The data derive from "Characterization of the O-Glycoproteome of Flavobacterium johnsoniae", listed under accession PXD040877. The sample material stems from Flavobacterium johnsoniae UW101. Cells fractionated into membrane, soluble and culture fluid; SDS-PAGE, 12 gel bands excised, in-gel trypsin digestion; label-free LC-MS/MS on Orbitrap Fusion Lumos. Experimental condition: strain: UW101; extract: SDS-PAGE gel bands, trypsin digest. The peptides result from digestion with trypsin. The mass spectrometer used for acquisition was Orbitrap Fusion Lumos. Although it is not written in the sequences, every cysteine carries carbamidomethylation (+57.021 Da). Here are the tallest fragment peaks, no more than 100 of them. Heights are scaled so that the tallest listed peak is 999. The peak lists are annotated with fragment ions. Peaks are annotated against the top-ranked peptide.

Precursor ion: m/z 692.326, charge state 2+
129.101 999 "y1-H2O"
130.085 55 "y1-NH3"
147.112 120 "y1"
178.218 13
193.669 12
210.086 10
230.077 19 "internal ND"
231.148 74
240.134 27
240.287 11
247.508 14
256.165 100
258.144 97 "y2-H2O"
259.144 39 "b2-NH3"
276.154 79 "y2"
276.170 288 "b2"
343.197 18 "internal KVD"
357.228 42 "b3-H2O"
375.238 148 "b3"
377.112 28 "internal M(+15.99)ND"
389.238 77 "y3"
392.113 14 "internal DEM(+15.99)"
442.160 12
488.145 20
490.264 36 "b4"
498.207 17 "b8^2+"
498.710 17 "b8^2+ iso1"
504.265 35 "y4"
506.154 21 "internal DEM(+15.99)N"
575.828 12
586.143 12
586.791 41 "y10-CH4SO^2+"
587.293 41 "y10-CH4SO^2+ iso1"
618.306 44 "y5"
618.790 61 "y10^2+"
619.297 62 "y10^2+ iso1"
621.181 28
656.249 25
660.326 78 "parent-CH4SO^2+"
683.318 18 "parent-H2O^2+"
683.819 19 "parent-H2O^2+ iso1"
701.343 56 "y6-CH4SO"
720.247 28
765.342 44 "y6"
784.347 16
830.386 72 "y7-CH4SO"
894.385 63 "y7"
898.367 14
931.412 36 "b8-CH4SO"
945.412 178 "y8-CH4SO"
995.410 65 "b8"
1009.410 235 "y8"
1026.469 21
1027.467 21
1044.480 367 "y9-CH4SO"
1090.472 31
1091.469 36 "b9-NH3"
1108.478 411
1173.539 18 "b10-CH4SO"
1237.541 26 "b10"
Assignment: FKVDEM(+15.99)NDIEK
Confidence in the match: 99%
PTMs: oxidation on M6 | Chemical formula: C59H94N14O22S | Intensity explained: 80% | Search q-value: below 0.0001 | Taxon: Flavobacterium johnsoniae